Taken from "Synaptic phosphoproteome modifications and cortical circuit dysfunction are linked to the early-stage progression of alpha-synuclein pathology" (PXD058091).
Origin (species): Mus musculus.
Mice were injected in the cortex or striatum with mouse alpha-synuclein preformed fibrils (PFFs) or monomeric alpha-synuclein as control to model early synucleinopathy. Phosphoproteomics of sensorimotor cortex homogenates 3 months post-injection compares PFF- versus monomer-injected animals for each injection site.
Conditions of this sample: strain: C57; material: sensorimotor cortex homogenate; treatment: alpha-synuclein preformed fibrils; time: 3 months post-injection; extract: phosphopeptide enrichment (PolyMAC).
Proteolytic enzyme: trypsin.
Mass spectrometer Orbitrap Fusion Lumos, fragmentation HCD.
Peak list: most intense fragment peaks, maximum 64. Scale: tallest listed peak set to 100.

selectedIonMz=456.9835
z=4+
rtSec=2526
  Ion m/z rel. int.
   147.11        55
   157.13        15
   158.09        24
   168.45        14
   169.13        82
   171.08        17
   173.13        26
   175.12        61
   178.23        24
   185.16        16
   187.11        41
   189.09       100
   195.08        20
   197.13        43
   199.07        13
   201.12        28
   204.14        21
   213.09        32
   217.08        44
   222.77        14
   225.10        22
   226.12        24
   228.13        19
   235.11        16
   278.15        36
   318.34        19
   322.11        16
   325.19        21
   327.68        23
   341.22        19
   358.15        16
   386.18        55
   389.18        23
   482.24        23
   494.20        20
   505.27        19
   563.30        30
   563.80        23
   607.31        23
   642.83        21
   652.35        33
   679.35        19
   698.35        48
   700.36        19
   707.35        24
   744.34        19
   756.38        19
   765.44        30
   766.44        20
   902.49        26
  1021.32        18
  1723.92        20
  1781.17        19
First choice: DTPVQASSHHLFVQMK
Probability: 99%
Modified residues: none
Elemental formula: C80H125N23O24S
Theoretical neutral mass: 1823.8989 Da
Precursor error: +3.3 ppm
Share of listed intensity explained: 33%
Bond coverage: 9 of 15
Observed mass: 1823.905 Da
Order taken from the database: D1-T2, P3-Q5, S8-H9, H10-L11, V13-Q14
Fragment matches:
- 147.11: y1
- 189.09: a2
- 199.07: b2-H2O
- 217.08: b2
- 278.15: y2
- 325.19: int PVQ
- 389.18: y3-NH3
- 505.27: y4
- 563.80: y9 2+
- 607.31: y10 2+
- 642.83: y11 2+
- 652.35: y5
- 698.35: y12-NH3 2+
- 902.49: y7